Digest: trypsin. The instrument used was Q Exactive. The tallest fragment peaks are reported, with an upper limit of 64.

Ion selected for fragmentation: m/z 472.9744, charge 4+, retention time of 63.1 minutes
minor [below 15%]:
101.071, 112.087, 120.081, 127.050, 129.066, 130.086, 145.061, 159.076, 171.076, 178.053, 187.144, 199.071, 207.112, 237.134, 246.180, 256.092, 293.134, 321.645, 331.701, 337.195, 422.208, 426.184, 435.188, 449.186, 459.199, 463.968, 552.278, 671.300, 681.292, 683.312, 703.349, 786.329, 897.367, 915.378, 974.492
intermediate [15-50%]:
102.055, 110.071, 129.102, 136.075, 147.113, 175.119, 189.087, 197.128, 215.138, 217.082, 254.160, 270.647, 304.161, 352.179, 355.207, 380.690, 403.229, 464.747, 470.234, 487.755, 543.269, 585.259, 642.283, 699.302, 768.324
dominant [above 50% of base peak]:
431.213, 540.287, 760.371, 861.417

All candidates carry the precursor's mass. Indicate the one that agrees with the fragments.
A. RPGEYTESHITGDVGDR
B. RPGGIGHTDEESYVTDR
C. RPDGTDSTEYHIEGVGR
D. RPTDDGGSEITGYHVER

It's D: RPTDDGGSEITGYHVER.

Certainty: near certain
Annotation:
y1: 175.119
y2: 304.161
y3: 403.229
y4: 540.287
y4++: 270.647
y5: 703.349
y5++: 352.179
y6: 760.371
y6++: 380.690
y7: 861.417
y7++: 431.213
y8++: 487.755
y9++: 552.278
b2: 254.160
b3: 355.207
b4: 470.234
b5: 585.259
b5++: 293.134
b6: 642.283
b6++: 321.645
b7: 699.302
b8: 786.329
b9: 915.378
y7-H2O++: 422.208
y9-H2O++: 543.269
b2-NH3: 237.134
b3-H2O: 337.195
b7-H2O: 681.292
b8-H2O: 768.324
b9-H2O: 897.367
b9-H2O++: 449.186
int(GS-H2O): 127.050
int(GS): 145.061
int(TG): 159.076
int(IT-CO): 187.144
int(TD-CO): 189.087
int(IT-H2O): 197.128
int(TD-H2O): 199.071
int(IT): 215.138
int(TD): 217.082
int(TGYH): 459.199
Imm-E: 102.055
Imm-H: 110.071
Imm-R-NH3: 112.087
Imm-Y: 136.075